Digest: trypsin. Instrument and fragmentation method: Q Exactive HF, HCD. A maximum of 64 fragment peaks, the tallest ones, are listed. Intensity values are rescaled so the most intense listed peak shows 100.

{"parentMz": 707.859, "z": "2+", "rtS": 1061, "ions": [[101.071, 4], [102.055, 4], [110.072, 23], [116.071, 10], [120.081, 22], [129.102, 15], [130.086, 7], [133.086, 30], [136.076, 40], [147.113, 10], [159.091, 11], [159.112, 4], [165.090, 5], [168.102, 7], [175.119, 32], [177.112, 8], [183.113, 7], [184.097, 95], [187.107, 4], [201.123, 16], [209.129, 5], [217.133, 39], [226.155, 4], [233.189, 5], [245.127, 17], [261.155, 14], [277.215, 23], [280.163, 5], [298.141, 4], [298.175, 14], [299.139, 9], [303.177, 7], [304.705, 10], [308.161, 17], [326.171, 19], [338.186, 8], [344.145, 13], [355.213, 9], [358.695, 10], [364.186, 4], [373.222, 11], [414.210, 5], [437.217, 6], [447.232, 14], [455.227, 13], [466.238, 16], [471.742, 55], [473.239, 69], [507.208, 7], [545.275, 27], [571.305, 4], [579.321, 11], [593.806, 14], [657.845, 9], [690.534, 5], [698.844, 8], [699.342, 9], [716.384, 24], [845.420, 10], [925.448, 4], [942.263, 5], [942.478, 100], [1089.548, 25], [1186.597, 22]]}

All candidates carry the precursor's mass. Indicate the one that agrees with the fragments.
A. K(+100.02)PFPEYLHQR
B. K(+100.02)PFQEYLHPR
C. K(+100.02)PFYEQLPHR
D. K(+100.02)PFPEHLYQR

Best fit: D
The counts of b and y ions that match are 14 for A, 9 for B, 9 for C and 16 for D.

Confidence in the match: confident, 99%
Explained peaks: immonium Q at 101.071 | immonium E at 102.055 | immonium H at 110.072 | immonium F at 120.081 | immonium Y at 136.076 | y1+ at 175.119 | a1+ at 201.123 | internal-PF-CO at 217.133 | internal-PF at 245.127 | a2+ at 298.175 | y2+ at 303.177 | b2-H2O+ at 308.161 | b2+ at 326.171 | y5++ at 358.695 | y6-H2O++ at 414.210 | b3-H2O+ at 455.227 | y3+ at 466.238 | y7++ at 471.742 | b3+ at 473.239 | y8++ at 545.275 | y4+ at 579.321 | y9++ at 593.806 | precursor-H2O++ at 698.844 | b5+ at 699.342 | y5+ at 716.384 | y6+ at 845.420 | y7-NH3+ at 925.448 | y7+ at 942.478 | y8+ at 1089.548 | y9+ at 1186.597